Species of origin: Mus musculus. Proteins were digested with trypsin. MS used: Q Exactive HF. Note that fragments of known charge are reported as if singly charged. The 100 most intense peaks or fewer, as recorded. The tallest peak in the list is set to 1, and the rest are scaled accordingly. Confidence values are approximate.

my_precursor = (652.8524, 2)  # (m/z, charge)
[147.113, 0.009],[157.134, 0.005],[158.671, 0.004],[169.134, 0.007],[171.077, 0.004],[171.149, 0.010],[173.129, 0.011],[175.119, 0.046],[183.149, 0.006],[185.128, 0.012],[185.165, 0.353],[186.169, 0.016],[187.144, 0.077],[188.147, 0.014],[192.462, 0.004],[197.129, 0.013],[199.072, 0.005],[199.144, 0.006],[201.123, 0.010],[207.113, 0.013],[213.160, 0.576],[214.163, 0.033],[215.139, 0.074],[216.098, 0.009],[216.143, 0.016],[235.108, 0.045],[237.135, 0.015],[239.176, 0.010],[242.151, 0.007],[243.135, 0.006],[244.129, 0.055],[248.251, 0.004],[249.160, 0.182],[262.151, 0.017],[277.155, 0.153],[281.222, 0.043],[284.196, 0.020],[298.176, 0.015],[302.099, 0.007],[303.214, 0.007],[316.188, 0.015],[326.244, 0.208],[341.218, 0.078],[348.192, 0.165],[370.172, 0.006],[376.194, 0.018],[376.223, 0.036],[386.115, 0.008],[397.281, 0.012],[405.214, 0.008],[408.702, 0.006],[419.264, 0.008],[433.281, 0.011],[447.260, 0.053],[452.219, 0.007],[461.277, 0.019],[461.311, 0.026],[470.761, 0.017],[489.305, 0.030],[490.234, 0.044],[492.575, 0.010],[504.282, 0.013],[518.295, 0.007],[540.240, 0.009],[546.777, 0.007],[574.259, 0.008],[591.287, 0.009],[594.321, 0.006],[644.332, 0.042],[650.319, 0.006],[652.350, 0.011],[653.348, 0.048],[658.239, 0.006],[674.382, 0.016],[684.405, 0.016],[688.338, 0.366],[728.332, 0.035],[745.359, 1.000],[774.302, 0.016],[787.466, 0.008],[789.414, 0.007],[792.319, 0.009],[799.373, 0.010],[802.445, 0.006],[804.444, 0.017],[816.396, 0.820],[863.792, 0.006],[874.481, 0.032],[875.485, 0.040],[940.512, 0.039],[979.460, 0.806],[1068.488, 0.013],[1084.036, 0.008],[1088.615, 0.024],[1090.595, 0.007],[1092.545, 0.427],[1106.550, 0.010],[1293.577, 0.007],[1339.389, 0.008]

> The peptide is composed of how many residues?
It contains 12 residues.

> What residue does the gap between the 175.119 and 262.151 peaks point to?
For a gap of 87.032, the match is serine (S), with residue mass 87.032.

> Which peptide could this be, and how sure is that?
* LVIYAGPNTNSR - 0.99

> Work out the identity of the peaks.
745.36 (y7) | 816.40 (y8) | 979.46 (y9) | 213.16 (b2) | 1092.55 (y10) | 688.34 (y6) | 185.17 (a2) | 326.24 (b3) | 249.16 (int. IY-CO) | 348.19 (int. IYA) | 277.16 (int. IY) | 447.26 (int. VIYA) | 175.12 (y1) | 235.11 (int. YA) | 490.23 (y9(2+)) | 644.33 (p-NH3(2+)) | 376.22 (int. VIY) | 728.33 (y7-NH3) | 214.16 (b2+i) | 489.31 (b4) | 461.31 (a4) | 376.19 (y3) | 262.15 (y2) | 186.17 (a2+i) | 207.11 (int. YA-CO) | 799.37 (y8-NH3) | 591.29 (y5) | 216.10 (int. NT) | 405.21 (int. IYAG) | 574.26 (y5-NH3) | 546.78 (y10(2+)) | 408.70 (y8(2+)) | 370.17 (int. GPNT)

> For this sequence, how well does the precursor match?
The calculated m/z comes out at 652.8515, for an error of +1.4 ppm.